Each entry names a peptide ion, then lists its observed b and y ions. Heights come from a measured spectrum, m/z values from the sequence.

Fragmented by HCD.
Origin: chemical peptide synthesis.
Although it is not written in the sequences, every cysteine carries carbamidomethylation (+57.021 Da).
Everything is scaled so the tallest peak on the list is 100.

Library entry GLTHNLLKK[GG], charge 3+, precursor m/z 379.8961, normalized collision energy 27
171.11 91 b2
261.16 38 y1
272.16 14 b3
389.25 34 y2
409.22 10 b4
433.76 68 y6^2
484.29 66 y7^2
502.33 21 y3
523.26 32 b5
540.83 100 y8^2
615.42 49 y4
636.35 75 b6
729.46 72 y5
749.43 63 b7
877.53 19 b8

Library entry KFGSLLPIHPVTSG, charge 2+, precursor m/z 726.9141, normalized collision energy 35
163.07 9 y2
264.12 46 y3
276.17 25 b2
333.19 9 b3
363.19 4 y4
372.23 5 b7^2
420.22 5 b4
460.24 100 y5
497.30 70 b9^2
533.31 14 b5
545.82 14 b10^2
595.36 25 b11^2
597.30 37 y6
645.88 7 b12^2
646.39 55 b6
689.40 2 b13^2
743.45 9 b7
807.44 61 y8
856.53 54 b8
920.52 16 y9
993.59 63 b9
1033.60 9 y10
1120.64 4 y11
1177.66 23 y12
1324.73 12 y13

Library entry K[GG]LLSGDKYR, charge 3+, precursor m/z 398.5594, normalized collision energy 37
175.12 62 y1
233.64 4 y3^2
291.16 5 y4^2
319.67 15 y5^2
338.18 45 y2
356.23 3 b2
363.18 48 y6^2
419.72 25 y7^2
466.28 62 y3
469.31 1 b3
476.27 12 y8^2
556.35 1 b4
581.30 11 y4
638.33 35 y5
725.36 100 y6
838.44 40 y7
951.53 12 y8

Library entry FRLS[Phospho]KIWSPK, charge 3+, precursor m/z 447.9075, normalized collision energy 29
147.11 21 y1
244.17 68 y2
304.18 13 b2
315.68 13 y5^2
331.20 39 y3
417.26 6 b3
517.28 100 y4
630.36 32 y5

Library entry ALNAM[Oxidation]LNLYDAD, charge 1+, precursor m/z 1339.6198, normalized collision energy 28
299.17 23 b3
370.21 33 b4
483.17 6 y4
517.24 65 b5
630.33 45 b6
744.37 49 b7
823.38 18 y7
857.45 100 b8
1020.52 25 b9
1135.55 12 b10
1206.58 11 b11

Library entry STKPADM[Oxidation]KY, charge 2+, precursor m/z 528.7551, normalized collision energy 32
182.08 16 y1
189.09 13 b2
310.18 11 y2
317.18 5 b3
370.67 3 y6^2
434.72 18 y7^2
438.22 5 b8^2
457.21 19 y3
485.24 3 y8^2
572.24 7 y4
600.30 14 b6
643.28 7 y5
740.33 100 y6
747.33 5 b7
868.42 12 y7
875.43 4 b8